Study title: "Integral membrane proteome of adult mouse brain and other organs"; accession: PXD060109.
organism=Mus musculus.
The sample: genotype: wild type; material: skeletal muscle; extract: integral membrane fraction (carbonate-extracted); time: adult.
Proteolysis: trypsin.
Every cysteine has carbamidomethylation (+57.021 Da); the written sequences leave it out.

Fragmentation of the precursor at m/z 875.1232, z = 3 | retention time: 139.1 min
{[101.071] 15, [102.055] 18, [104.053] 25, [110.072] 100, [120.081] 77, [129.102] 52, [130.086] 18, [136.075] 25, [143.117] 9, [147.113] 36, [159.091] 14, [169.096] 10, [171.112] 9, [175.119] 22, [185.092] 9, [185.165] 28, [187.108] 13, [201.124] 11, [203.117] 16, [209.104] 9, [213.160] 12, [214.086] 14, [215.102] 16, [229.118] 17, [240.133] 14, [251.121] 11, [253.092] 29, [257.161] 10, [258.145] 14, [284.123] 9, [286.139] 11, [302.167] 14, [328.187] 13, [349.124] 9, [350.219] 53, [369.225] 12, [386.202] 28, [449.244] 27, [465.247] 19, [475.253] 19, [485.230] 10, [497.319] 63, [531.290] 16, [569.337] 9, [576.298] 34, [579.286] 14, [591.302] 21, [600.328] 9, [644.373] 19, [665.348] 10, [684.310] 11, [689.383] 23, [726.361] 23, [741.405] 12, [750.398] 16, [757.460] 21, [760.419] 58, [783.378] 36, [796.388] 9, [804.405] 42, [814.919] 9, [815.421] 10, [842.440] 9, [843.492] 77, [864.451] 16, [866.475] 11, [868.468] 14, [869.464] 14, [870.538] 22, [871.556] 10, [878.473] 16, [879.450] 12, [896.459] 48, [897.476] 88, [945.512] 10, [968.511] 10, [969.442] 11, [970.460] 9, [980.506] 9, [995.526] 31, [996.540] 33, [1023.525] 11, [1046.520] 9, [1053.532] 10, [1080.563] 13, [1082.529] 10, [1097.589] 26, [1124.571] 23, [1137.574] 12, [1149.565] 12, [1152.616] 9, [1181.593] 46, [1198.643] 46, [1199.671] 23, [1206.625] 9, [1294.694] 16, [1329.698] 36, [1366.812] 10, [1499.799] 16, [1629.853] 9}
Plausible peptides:
* VIHDNFGIVEGLMTTVHAITAT[Formyl]QK	probable
PTMs: formylation on T22; Chemical formula: C116H187N31O36S; Matched intensity: 68%; Bond coverage: 20 of 23; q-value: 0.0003
Ions assigned: 101.071 imm. Q, 102.055 imm. E, 104.053 imm. M, 110.072 imm. H, 120.081 imm. F, 129.102 y1-H2O, 130.086 y1-NH3, 143.117 int. GI-CO, 147.113 y1, 171.112 int. GI, 185.165 a2, 201.124 int. TV, 209.104 int. HA, 213.160 b2, 229.118 int. VE, 253.092 int. HD, 257.161 y2-H2O, 258.145 y2-NH3, 286.139 int. VEG, 350.219 b3, 386.202 y3-H2O, 449.244 y8++, 465.247 b4, 475.253 y4, 576.298 y5, 579.286 b5, 591.302 b11++, 665.348 y12++, 689.383 y6, 726.361 b6, 741.405 y14-H2O++, 750.398 y14++, 760.419 y7, 783.378 b7, 804.405 y22+++, 814.919 y15++, 815.421 y15++ isotope, 864.451 y16++, 868.468 a8, 869.464 a8 isotope, 879.450 b8-NH3, 896.459 b8, 897.476 y8, 995.526 b9, 996.540 y9, 1080.563 y10-NH3, 1097.589 y10, 1124.571 b10, 1137.574 y21++, 1181.593 b11, 1198.643 y11, 1294.694 b12, 1329.698 y12, 1499.799 y14